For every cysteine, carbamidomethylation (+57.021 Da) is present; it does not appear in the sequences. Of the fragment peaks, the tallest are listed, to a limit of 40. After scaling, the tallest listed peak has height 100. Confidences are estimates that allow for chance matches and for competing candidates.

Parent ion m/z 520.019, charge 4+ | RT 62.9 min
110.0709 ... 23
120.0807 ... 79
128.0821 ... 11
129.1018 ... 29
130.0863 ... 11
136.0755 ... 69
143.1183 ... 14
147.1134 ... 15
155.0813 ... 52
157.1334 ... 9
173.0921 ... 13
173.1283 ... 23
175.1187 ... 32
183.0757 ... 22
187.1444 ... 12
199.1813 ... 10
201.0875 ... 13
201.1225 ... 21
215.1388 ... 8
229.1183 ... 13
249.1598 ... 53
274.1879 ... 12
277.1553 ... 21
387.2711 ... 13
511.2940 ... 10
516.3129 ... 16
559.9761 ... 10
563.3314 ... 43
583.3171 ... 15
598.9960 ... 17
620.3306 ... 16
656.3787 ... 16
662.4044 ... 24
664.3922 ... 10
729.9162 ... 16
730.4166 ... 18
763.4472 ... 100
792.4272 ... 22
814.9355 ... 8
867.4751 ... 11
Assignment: EAEAAM(ox)FHRLLFEELVR, probability 0.99
Mods: oxidation on M6
Formula: C93H145N25O27S
Intensity explained: 33%
Cleavages seen: 9 of 16
Protein's organism: Mus musculus
Stretches of unproven order: E1-A2, A4-M6, H8-L11, F12-E13
Matched peaks:
110.0709 ... 23 imm. H
120.0807 ... 79 imm. F
128.0821 ... 11 ?
129.1018 ... 29 ?
130.0863 ... 11 ?
136.0755 ... 69 ?
143.1183 ... 14 ?
147.1134 ... 15 ?
155.0813 ... 52 ?
157.1334 ... 9 ?
173.0921 ... 13 a2
173.1283 ... 23 ?
175.1187 ... 32 y1
183.0757 ... 22 b2-H2O
187.1444 ... 12 ?
199.1813 ... 10 ?
201.0875 ... 13 b2
201.1225 ... 21 ?
215.1388 ... 8 ?
229.1183 ... 13 ?
249.1598 ... 53 ?
274.1879 ... 12 y2
277.1553 ... 21 ?
387.2711 ... 13 y3
511.2940 ... 10 ?
516.3129 ... 16 y4
559.9761 ... 10 ?
563.3314 ... 43 ?
583.3171 ... 15 y14^3
598.9960 ... 17 ?
620.3306 ... 16 ?
656.3787 ... 16 y10^2
662.4044 ... 24 ?
664.3922 ... 10 ?
729.9162 ... 16 y11^2
730.4166 ... 18 y11^2 M+1
763.4472 ... 100 ?
792.4272 ... 22 y6
814.9355 ... 8 ?
867.4751 ... 11 ?

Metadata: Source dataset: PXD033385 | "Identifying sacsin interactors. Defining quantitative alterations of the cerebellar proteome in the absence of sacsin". The study's record names Homo sapiens and Mus musculus. Digestion protease: trypsin. Fragment ions were generated by HCD.